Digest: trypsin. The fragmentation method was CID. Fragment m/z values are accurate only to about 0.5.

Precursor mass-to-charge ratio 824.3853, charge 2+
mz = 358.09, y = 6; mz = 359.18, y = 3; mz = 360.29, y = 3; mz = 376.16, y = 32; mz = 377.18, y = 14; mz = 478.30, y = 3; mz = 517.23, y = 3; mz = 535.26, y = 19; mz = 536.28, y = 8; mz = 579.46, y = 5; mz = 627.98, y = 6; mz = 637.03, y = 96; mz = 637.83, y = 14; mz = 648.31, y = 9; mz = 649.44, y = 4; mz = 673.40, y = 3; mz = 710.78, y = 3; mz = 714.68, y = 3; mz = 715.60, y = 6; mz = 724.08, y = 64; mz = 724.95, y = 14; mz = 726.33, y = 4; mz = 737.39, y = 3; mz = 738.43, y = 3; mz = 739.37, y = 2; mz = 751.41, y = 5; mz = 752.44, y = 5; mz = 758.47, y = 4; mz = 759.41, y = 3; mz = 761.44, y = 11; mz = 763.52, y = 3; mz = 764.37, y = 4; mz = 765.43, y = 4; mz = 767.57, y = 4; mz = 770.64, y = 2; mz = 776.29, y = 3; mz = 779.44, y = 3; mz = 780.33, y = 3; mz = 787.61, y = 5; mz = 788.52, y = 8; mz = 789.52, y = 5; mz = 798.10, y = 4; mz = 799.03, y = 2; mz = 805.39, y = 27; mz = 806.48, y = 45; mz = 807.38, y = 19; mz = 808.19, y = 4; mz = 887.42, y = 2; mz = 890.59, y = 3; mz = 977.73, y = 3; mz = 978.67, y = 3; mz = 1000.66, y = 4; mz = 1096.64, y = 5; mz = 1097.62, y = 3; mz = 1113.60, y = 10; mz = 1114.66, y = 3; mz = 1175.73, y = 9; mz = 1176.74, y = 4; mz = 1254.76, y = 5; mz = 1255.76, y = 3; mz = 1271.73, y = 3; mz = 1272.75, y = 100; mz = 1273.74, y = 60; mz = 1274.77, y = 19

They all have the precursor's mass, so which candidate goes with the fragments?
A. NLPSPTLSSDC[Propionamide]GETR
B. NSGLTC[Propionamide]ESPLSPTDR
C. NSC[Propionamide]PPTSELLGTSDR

C, NSC[Propionamide]PPTSELLGTSDR. The b and y ions that match come to 3 for A, 4 for B and 18 for C.

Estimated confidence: 90%
Peak annotations:
* 358.09 = b3-H2O
* 376.16 = b3
* 377.18 = y3
* 478.30 = y4
* 517.23 = y5-H2O
* 535.26 = y5
* 536.28 = y5 isotope
* 637.03 = y12++
* 648.31 = y6
* 649.44 = y6 isotope
* 724.08 = y13++
* 761.44 = y7
* 887.42 = b8
* 890.59 = y8
* 1113.60 = b10
* 1114.66 = b10 isotope
* 1175.73 = y11
* 1176.74 = y11 isotope
* 1271.73 = b12
* 1272.75 = y12
* 1273.74 = y12 isotope